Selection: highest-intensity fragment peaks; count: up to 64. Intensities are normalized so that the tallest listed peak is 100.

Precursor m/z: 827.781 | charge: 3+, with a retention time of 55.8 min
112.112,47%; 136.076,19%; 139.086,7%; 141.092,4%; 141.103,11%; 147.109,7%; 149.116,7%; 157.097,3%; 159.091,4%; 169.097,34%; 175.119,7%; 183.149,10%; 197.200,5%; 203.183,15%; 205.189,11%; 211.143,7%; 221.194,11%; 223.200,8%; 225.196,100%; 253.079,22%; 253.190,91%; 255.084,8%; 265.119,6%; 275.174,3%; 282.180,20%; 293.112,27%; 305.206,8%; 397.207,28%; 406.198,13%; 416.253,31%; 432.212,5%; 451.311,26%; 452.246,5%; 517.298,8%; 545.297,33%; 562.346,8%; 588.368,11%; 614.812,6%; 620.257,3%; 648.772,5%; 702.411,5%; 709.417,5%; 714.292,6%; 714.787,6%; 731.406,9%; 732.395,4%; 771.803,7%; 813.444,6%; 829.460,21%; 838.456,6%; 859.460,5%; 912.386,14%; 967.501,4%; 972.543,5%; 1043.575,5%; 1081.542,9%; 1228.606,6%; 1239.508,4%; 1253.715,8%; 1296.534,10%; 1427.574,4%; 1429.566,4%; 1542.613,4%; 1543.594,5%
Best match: (+304.21)-TGVFEENFPLAIQGVISAER [fairly confident]
Modified residues: an iTRAQ 8-plex tag on the N-terminus | Calculated mass: 2480.3218 Da | Explained intensity: 9% | Bonds covered: 11 of 19 | From protein: Putative basement membrane-specific heparan sulfate proteoglycan core protein isoform X11 (C7M84_005268, A0A3R7SUV3) | Species: Penaeus vannamei | Observed mass: 2480.321 Da | Specificity: one end was not made by the enzyme | Order taken from the database: T1-V3, P9-L10, G14-E19
What each peak is: 175.119 [y1], 731.406 [y7], 859.460 [y8], 972.543 [y9], 1043.575 [y10], 1253.715 [y12], 562.346 [b3], 709.417 [b4], 838.456 [b5], 967.501 [b6], 1081.542 [b7], 1228.606 [b8]

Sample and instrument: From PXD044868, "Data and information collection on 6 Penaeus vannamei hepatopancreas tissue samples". Biological source: Penaeus vannamei. Experimental condition: material: hepatopancreas; treatment: white spot syndrome virus infection; time: 12 h post infection. Peptides were produced with trypsin as the protease. The instrument in this experiment was Q Exactive HF.